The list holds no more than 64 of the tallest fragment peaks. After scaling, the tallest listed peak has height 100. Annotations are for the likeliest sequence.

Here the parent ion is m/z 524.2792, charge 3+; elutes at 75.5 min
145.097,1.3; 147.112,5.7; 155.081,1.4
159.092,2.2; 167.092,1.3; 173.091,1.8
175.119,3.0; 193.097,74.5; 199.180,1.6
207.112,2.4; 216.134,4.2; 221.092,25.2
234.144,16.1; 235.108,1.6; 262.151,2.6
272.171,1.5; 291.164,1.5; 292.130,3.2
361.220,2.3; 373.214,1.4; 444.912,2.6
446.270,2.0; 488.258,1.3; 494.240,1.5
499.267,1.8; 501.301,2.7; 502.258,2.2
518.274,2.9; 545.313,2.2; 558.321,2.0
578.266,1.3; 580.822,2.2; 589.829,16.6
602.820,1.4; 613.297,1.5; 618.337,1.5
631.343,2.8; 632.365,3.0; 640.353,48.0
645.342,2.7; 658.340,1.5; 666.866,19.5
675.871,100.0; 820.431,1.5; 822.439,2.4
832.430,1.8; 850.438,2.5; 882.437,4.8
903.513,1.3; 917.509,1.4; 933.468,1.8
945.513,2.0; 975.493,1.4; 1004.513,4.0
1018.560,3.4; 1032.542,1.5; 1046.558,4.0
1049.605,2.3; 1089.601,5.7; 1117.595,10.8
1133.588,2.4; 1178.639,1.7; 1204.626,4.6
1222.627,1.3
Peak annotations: none
Peptide: no confident match

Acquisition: The sample was prepared from Arabidopsis thaliana. Proteolytic enzyme: trypsin.